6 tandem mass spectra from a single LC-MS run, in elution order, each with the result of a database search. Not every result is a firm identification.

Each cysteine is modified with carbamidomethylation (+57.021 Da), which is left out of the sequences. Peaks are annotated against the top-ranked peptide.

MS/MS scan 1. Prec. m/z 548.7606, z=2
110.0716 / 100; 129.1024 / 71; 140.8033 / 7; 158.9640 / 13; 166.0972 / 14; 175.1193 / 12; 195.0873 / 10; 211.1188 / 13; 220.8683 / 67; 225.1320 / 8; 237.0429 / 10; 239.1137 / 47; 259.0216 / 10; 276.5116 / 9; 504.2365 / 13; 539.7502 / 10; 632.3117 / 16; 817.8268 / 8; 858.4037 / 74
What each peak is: 175.1193: y1; 632.3117: y7; 858.4037: y9; 239.1137: b2; 211.1188: a2; 539.7502: parent-H2O^2+; 110.0716: imm H
Top hit: HTPEAGGSGQR, 0.90
PTMs: none; Molecular formula: C43H69N17O17; Cleavages seen: 3 of 10; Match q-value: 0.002

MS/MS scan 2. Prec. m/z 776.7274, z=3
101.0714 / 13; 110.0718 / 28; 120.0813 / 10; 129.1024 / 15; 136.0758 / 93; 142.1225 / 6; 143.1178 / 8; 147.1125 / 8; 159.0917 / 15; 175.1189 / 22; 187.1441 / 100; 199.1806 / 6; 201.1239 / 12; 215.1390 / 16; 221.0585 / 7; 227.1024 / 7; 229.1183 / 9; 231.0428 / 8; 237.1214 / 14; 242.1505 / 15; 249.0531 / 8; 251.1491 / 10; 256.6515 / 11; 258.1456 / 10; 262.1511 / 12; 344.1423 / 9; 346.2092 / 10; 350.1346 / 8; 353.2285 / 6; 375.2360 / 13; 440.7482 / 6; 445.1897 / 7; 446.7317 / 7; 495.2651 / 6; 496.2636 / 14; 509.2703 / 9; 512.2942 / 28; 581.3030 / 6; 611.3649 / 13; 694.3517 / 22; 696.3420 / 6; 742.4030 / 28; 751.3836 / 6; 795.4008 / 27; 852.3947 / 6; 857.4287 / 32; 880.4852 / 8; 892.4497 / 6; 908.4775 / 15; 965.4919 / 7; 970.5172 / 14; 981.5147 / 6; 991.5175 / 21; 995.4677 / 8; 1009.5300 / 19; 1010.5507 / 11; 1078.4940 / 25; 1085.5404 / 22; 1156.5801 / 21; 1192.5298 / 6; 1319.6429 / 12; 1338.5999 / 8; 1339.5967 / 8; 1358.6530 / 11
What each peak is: 175.1189: y1; 262.1511: y2; 375.2360: y3; 512.2942: y4; 256.6515: y4^2+; 611.3649: y5; 742.4030: y6; 857.4287: y7; 970.5172: y8; 1085.5404: y9; 1156.5801: y10; 1319.6429: y11; 353.2285: b3; 694.3517: b6; 795.4008: b7; 908.4775: b8; 1009.5300: b9; 1358.6530: b12; 495.2651: y4-NH3; 991.5175: b9-H2O; 496.2636: b9-H2O^2+; 880.4852: a8; 187.1441: TL-CO internal; 201.1239: LS internal; 215.1390: TL internal; 227.1024: PE internal; 229.1183: DL internal; 251.1491: HL internal; 344.1423: DLD internal; 350.1346: YAD internal; 110.0718: imm H; 136.0758: imm Y
Top hit: VPRPEDTLTYADLDMVHLSR, 0.99
PTMs: none; Molecular formula: C101H162N28O33S; Cleavages seen: 15 of 19; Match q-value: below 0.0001

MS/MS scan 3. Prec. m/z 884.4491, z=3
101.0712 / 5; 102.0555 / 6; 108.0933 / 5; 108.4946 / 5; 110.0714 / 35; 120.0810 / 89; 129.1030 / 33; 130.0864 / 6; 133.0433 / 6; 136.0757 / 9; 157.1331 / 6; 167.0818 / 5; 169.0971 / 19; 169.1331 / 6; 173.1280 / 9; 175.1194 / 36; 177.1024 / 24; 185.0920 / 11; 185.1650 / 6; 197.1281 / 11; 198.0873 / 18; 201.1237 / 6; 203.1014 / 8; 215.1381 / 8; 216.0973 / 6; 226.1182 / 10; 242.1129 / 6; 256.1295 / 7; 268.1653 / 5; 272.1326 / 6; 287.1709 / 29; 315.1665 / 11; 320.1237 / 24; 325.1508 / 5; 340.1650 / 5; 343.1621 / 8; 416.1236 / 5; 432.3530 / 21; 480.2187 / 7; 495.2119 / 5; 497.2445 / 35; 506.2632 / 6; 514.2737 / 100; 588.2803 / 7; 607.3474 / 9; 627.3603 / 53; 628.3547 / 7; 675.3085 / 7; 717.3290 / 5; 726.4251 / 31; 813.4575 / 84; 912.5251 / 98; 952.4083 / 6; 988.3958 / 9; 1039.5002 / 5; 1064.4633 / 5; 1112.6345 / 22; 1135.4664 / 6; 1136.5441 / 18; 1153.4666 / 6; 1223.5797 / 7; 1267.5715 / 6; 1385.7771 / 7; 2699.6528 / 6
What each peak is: 175.1194: y1; 514.2737: y4; 627.3603: y5; 726.4251: y6; 813.4575: y7; 912.5251: y8; 1112.6345: y10; 1385.7771: y13; 216.0973: b3; 315.1665: b4; 588.2803: b6; 272.1326: y2-NH3; 497.2445: y4-NH3; 198.0873: b3-H2O; 988.3958: b10-H2O; 1135.4664: b11-H2O; 287.1709: a4; 173.1280: SI-CO internal; 185.0920: TT-H2O internal; 197.1281: LT-H2O internal; 201.1237: SI internal; 203.1014: TT internal; 215.1381: LT internal; 226.1182: PQ internal; 101.0712: imm Q; 102.0555: imm E; 120.0810: imm F; 133.0433: imm C(cam)
Top hit: ASGVCIDSESFLTTASIVSVLPQNR, 0.99
PTMs: only the fixed ones; Molecular formula: C113H187N31O40S; Cleavages seen: 11 of 24; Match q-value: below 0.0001

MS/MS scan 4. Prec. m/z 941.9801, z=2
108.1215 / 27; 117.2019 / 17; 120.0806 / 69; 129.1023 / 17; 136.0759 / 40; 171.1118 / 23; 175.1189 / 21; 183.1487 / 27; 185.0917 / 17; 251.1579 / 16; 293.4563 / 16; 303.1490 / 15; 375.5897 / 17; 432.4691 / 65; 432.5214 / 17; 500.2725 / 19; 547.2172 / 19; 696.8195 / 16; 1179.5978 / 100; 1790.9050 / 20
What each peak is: 175.1189: y1; 1179.5978: y10; 171.1118: b2; 120.0806: imm F; 136.0759: imm Y
Top hit: LGAADLYPLFACMLTAR, 0.60

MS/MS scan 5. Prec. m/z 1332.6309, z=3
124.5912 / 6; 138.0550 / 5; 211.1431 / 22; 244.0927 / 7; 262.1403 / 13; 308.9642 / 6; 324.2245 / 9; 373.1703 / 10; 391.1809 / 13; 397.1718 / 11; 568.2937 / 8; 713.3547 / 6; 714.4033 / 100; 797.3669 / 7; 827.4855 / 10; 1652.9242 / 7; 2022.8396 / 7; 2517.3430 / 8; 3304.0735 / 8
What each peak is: 262.1403: y2; 391.1809: y3; 714.4033: y6; 827.4855: y7; 373.1703: y3-H2O; 797.3669: b7-NH3; 211.1431: LP internal; 244.0927: EN internal; 397.1718: PPSD internal; 568.2937: PLLED internal
Top hit: ISIENEQLVVGSCSPPSDSWEQDYDSFVLPLLEDK, 0.60

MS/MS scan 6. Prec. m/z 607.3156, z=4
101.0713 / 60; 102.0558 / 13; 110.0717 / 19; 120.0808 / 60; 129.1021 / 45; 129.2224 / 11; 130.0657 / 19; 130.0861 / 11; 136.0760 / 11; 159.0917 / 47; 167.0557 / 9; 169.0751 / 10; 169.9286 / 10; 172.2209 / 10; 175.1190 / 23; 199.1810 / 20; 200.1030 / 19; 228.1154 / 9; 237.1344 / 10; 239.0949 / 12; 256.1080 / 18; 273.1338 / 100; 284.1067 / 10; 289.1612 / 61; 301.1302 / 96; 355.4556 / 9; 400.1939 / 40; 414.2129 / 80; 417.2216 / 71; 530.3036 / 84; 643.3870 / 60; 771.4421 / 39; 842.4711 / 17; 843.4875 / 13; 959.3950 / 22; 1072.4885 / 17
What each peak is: 175.1190: y1; 289.1612: y3; 417.2216: y4; 530.3036: y5; 643.3870: y6; 771.4421: y7; 842.4711: y8; 301.1302: b2; 414.2129: b3; 400.1939: y4-NH3; 284.1067: b2-NH3; 273.1338: a2; 200.1030: AQ internal; 237.1344: HV internal; 101.0713: imm Q; 102.0558: imm E; 110.0717: imm H; 120.0808: imm F; 159.0917: imm W
Top hit: NWLLFACHVTNEVAQLIQGGR, 0.90
PTMs: only the fixed ones; Molecular formula: C108H168N32O30S; Cleavages seen: 9 of 20; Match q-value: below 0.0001

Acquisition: The biological source of the sample is Mus musculus. Conditions of this sample: strain: C57BL/6J; material: hippocampus; time: 7 days after status epilepticus induction. Proteins were digested with trypsin. For these measurements the instrument was Q Exactive.